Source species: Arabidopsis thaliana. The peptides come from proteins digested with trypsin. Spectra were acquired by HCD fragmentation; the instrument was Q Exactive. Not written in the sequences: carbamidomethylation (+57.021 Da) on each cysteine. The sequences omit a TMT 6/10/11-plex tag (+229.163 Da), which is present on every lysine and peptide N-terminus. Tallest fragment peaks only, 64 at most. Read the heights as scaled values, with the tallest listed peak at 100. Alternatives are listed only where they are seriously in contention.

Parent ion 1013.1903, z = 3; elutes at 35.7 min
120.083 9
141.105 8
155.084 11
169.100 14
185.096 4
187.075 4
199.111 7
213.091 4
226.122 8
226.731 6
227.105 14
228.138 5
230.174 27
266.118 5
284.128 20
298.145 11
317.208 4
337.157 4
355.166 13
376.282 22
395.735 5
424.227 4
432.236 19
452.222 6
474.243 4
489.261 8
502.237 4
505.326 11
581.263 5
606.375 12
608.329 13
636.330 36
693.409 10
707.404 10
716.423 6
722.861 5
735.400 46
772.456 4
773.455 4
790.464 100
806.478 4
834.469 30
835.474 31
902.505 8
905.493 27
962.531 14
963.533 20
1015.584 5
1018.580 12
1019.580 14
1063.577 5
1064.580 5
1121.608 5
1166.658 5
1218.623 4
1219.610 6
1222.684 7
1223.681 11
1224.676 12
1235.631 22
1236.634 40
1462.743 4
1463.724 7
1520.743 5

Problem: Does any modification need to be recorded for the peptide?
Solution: No reportable modification.

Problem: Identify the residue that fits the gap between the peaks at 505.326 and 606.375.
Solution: gap=101.049; residue=threonine (T); residue mass=101.048

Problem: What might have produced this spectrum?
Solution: SDGFVVQTGDPEGPAEGFIDPSTEK [99%]

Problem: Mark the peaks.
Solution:
ion	m/z
y1	376.282
y2	505.326
y3	606.375
y4	693.409
y5	790.464
y5^2	395.735
y6	905.493
y7	1018.580
b1	317.208
b2	432.236
b3	489.261
b4	636.330
b5	735.400
b6	834.469
b7	962.531
b8	1063.577
b10	1235.631
y5-18	772.456
a4	608.329
a5	707.404
a6	806.478
int PA-28	141.105
int GP	155.084
int PA	169.100
int PS	185.096
int EG	187.075
int PE-28	199.111
int DP	213.091
int GPA	226.122
int PE	227.105
int VQ	228.138
int PEG-18	266.118
int PEG	284.128
int PAE	298.145
int EGPA	355.166
int PEGPA	452.222
int PAEGF	502.237
int PEGPAE	581.263
imm(F)	120.083
whole tag	230.174
b6 M+1	835.474
y7 M+1	1019.580
b8 M+1	1064.580

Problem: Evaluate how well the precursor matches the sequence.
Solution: Since the calculated m/z is 1013.1729, the error works out to +17.1 ppm.